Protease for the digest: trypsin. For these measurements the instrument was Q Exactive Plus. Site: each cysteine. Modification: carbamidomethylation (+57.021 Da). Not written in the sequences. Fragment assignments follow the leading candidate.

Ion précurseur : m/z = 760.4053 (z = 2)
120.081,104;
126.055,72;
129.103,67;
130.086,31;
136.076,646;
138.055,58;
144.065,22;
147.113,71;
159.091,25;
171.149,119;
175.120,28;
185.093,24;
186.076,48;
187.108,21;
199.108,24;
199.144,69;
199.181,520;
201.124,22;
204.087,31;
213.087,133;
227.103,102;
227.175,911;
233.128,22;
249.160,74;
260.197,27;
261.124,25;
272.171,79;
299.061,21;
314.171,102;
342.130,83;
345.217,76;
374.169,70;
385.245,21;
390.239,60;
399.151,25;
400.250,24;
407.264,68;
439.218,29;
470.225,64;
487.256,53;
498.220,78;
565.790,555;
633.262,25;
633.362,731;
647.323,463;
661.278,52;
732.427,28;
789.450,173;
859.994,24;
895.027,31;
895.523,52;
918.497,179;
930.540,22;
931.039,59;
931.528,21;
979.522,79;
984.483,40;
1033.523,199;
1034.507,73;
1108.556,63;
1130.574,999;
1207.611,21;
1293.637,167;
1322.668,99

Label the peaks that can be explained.
immonium F 120.081, y1-H2O 129.103, y1-NH3 130.086, immonium Y 136.076, y1 147.113, int(PD-CO) 185.093, int(PE-CO) 199.108, a2 199.181, int(PD) 213.087, int(PE) 227.103, b2 227.175, int(YP-CO) 233.128, y2 260.197, int(YP) 261.124, int(PDE) 342.130, int(PEF) 374.169, b3 390.239, int(PDEG) 399.151, y3 407.264, int(PEFL) 487.256, int(PDEGV) 498.220, y10^2 565.790, y5 633.362, y11^2 647.323, y6 732.427, y7 789.450, y8 918.497, y9 1033.523, y10 1130.574, y11 1293.637

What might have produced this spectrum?
ILYPDEGVPEFLK (prob. 99%)

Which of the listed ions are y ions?
y1, y2, y3, y5, y6, y7, y8, y9, y10 and y11.